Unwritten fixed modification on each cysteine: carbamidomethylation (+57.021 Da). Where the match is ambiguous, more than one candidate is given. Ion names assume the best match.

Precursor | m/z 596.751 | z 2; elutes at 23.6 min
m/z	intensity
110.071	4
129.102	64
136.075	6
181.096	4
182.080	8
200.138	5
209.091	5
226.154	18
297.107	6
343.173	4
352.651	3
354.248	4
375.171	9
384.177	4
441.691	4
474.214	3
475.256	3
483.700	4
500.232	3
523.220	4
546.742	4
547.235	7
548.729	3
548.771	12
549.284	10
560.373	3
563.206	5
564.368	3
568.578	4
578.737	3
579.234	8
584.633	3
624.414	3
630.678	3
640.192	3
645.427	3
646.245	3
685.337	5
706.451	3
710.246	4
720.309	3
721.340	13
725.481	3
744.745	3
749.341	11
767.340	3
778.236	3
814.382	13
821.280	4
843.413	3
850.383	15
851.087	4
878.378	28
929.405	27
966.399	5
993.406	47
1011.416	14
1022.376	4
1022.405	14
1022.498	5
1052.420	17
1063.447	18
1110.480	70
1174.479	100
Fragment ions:
110.07,H immonium
136.08,Y immonium
182.08,y1
209.09,b2-18
297.11,y2
375.17,b6-18^2+
384.18,b6^2+
483.70,y7^2+
523.22,y8-18^2+
563.21,y4
646.25,y5-64
710.25,y5
749.34,b6-18
767.34,b6
821.28,y6-17
878.38,b7-18
966.40,y7
993.41,b8-18
1011.42,b8
1063.45,y8
Interpretation: EPKQM(ox)HEDY (firm, 99%)
PTMs: oxidation on M5 | Chemical formula: C50H73N13O19S | Monoisotopic mass: 1191.4866 Da | Bond coverage: 7 of 8 | Precursor neutral mass: 1191.487 Da

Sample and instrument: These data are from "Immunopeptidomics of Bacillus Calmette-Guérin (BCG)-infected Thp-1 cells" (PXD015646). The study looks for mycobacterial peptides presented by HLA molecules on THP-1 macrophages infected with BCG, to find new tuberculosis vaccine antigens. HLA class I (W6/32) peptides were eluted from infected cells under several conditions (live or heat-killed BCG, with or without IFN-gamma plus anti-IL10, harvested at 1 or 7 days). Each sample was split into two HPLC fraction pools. PMA-differentiated THP-1 cells infected with BCG-GFP; lysis, immunoprecipitation with W6/32 (HLA class I), acid elution, RP-HPLC cleanup into two pooled fractions (odd/even); nanoLC-MS/MS on Orbitrap Fusion Lumos, HCD, searched with no enzyme specificity. The sample: organism: Homo sapiens infected with Mycobacterium bovis BCG; strain: THP-1; material: macrophage-like cells (PMA-differentiated); treatment: infection with BCG-GFP; extract: HLA class I-bound peptides (W6/32 immunoprecipitation); fraction: pooled odd HPLC fractions. Digestion: none; peptides measured without protease treatment. The experiment used Orbitrap Fusion Lumos as its mass spectrometer.